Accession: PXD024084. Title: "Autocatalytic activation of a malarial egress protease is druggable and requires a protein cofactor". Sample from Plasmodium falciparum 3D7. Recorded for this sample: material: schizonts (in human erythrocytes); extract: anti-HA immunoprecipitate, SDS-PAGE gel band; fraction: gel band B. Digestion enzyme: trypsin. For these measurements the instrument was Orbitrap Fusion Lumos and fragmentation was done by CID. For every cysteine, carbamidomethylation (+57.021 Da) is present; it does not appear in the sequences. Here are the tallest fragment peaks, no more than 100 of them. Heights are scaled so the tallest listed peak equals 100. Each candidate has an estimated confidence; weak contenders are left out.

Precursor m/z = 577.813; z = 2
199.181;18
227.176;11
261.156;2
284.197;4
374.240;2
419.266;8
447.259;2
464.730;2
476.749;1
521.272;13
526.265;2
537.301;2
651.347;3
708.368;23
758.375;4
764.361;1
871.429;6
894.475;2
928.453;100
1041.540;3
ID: IIGYGNYINK
Probability: 0.99
Molecular formula: C54H83N13O15
Bonds covered: 8 of 9
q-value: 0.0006
Peak labels: 928.453 -> y8; 708.368 -> y6; 199.181 -> a2; 521.272 -> y9^2; 227.176 -> b2; 419.266 -> a4; 871.429 -> y7; 284.197 -> b3; 1041.540 -> y9; 651.347 -> y5; 464.730 -> y8^2; 261.156 -> y2; 374.240 -> y3; 447.259 -> b4; 894.475 -> b8; 537.301 -> y4; 764.361 -> b7-NH3